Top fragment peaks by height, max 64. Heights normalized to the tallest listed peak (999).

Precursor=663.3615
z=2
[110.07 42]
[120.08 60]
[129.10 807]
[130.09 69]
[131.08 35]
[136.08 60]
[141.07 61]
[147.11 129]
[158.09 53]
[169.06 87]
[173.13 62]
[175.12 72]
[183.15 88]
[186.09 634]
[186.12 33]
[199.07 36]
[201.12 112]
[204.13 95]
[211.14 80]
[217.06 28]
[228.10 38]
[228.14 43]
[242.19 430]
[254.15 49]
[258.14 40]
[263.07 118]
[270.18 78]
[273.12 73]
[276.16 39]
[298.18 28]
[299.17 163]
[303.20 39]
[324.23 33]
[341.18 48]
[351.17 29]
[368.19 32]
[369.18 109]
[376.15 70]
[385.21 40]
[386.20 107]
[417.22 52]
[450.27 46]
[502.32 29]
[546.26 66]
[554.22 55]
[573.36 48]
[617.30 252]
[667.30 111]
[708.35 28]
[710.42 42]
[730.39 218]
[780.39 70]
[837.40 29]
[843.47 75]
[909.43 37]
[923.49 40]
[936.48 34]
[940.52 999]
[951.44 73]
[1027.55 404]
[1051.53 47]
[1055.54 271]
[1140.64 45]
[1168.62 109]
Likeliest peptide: ANISPLLAEQNR [firm, 99%]
Chemical formula: C56H96N18O19 | Explained intensity: 52% | Bond coverage: 9 of 11
Peak assignments: 158.09: a2, 169.06: b2-NH3, 173.13: int. IS-CO, 175.12: y1, 183.15: int. PL-CO, 186.09: b2, 201.12: int. IS, 211.14: int. PL, 228.14: int. NI, 298.18: int. ISP, 299.17: b3, 324.23: int. PLL, 368.19: b4-H2O, 369.18: b4-NH3, 386.20: b4, 417.22: y3, 546.26: y4, 617.30: y5, 730.39: y6, 843.47: y7, 923.49: y8-NH3, 940.52: y8, 1027.55: y9, 1140.64: y10

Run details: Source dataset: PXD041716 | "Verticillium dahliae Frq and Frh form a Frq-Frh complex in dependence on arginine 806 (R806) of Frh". Biological source: Verticillium dahliae JR2. Mycelia grown 2 days in simulated xylem medium in light; GFP-trap pull-down; chloroform-methanol extraction; trypsin digestion with RapiGest; StageTip cleanup; LC-MS/MS on Q Exactive HF (HCD); MaxQuant/Perseus label-free analysis. Recorded for this sample: strain: JR2; material: mycelium; medium: simulated xylem medium; time: 2 days; extract: GFP pull-down eluate. Proteins were subjected to digestion with trypsin. The instrument used was Q Exactive HF. Note that fragments of known charge are reported as if singly charged.